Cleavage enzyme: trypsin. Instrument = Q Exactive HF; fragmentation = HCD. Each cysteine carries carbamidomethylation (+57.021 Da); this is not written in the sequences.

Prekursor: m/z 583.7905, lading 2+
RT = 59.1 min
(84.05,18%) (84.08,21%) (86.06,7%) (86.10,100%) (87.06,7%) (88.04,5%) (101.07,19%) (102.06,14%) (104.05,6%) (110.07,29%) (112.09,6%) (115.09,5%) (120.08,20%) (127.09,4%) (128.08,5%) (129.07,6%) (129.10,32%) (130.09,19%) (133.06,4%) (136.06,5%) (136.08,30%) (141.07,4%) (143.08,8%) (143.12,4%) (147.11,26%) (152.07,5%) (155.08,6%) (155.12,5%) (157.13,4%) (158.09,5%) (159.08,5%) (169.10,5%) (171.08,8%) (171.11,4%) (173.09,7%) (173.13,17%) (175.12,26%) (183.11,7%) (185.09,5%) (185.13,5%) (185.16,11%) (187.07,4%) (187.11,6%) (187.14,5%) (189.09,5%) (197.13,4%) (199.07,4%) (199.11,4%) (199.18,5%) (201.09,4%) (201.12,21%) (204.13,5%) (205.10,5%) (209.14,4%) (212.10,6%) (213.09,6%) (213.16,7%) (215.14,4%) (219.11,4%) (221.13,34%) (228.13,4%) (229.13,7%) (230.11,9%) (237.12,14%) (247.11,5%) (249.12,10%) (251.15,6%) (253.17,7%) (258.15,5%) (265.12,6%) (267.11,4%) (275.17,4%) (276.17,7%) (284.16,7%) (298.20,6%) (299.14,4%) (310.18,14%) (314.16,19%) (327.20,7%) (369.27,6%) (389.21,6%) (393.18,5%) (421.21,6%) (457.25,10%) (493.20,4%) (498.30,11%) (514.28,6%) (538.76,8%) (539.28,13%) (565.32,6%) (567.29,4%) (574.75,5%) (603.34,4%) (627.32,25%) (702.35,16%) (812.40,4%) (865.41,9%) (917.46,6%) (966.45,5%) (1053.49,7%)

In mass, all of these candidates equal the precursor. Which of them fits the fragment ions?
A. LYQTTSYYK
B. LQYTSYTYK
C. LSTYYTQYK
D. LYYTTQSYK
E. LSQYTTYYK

Result: C, LSTYYTQYK. The number of matched b and y ions is 3 for A, 3 for B, 8 for C, 3 for D and 5 for E.

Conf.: firm, 99%
Fragment ions: {"147.11": "y1", "310.18": "y2", "539.28": "y4", "702.35": "y5", "865.41": "y6", "966.45": "y7", "1053.49": "y8", "201.12": "b2", "129.10": "y1-H2O", "130.09": "y1-NH3", "421.21": "y3-NH3", "183.11": "b2-H2O", "284.16": "b3-H2O", "173.13": "a2", "393.18": "internal YTQ", "84.05": "Q-NH3 immonium", "84.08": "K-NH3 immonium", "86.10": "L/I immonium", "101.07": "Q immonium", "136.08": "Y immonium"}